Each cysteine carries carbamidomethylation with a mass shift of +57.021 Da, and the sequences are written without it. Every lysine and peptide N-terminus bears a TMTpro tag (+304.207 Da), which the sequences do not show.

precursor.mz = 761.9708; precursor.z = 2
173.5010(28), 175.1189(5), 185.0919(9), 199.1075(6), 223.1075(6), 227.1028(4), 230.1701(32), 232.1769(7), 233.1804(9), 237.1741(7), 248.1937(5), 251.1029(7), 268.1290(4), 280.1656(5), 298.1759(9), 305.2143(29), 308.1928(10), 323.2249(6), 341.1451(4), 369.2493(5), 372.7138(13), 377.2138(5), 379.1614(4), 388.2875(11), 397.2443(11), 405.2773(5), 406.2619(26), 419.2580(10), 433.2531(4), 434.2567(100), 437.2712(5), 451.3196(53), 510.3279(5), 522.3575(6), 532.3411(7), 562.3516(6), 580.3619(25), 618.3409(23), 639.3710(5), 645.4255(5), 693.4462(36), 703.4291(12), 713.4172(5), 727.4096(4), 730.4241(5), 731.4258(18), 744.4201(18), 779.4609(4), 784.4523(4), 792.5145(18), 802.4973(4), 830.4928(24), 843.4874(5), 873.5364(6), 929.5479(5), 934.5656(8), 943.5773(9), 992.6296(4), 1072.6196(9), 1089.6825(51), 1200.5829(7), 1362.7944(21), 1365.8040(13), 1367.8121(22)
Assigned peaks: y1 +K at 451.3196, y2 +E at 580.3619, y3 +L at 693.4462, y4 +V at 792.5145, y6 +SI at 992.6296, y7 +P at 1089.6825, b1 +E at 434.2567, b3 +PS at 618.3409, b4 +I at 731.4258, b5 +V at 830.4928, b6 +L at 943.5773, b7 +E at 1072.6196, y2-H2O at 562.3516, b4-H2O at 713.4172, a1 at 406.2619, a4 at 703.4291, a5 at 802.4973, internal-PS at 185.0919, internal-PSI-H2O at 280.1656, internal-PSI at 298.1759, internal-PSIV at 397.2443, internal-PSIVL at 510.3279, internal-PSIVLE at 639.3710, cleaved tag at 305.2143
Proposed peptide: EPSIVLEK (0.99)
Formula: C57[13C]14H121N11[15N]4O20; Backbone bonds with an ion: 7 of 7; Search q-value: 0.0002; Neutral mass: 1521.927 Da; Residues whose order the peaks leave open: none

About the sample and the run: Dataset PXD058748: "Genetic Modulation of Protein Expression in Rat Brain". The sample under study is from Rattus norvegicus. Protein cleavage by trypsin. Run on Orbitrap Fusion, fragmented with HCD.